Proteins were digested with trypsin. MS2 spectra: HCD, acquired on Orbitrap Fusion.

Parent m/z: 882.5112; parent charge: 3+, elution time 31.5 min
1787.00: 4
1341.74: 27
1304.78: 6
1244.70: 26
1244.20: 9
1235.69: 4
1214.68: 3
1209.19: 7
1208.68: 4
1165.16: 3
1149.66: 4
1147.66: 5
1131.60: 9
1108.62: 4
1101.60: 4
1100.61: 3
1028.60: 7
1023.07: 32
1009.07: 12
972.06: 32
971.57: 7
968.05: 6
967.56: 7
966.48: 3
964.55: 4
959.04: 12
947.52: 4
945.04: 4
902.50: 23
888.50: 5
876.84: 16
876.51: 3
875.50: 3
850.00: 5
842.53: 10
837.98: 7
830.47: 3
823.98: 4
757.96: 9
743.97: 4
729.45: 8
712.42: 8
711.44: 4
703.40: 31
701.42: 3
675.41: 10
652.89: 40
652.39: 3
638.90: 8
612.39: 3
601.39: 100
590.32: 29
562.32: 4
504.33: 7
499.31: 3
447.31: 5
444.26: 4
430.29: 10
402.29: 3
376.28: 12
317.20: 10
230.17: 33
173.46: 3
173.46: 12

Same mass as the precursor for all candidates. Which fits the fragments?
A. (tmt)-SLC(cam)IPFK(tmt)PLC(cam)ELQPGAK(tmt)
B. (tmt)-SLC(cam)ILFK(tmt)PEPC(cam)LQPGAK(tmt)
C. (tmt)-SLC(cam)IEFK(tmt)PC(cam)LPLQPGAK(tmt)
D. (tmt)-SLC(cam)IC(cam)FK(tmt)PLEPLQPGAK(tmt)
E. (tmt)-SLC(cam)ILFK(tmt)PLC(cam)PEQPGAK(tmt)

Pick A, (tmt)-SLC(cam)IPFK(tmt)PLC(cam)ELQPGAK(tmt). b and y ions that find a matching peak: 28 for A, 17 for B, 17 for C, 17 for D and 15 for E.

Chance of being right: 99%
Peaks accounted for: 230.17 whole tag | 317.20 b1 | 376.28 y1 | 402.29 a2 | 430.29 b2 | 447.31 y2 | 504.33 y3 | 562.32 a3 | 590.32 b3 | 601.39 y4 | 652.89 b7(2+) | 675.41 a4 | 701.42 b8(2+) | 703.40 b4 | 712.42 y5-NH3 | 729.45 y5 | 757.96 b9(2+) | 837.98 b10(2+) | 842.53 y6 | 850.00 y11(2+) | 876.51 parent-H2O(3+) | 876.84 parent-NH3(3+) | 902.50 b11(2+) | 947.52 b6 | 959.04 b12(2+) | 971.57 y7 | 972.06 y13(2+) | 1023.07 b13(2+) | 1028.60 y14(2+) | 1108.62 y15(2+) | 1131.60 y8 | 1165.16 y16(2+) | 1244.70 y9 | 1304.78 b7 | 1341.74 y10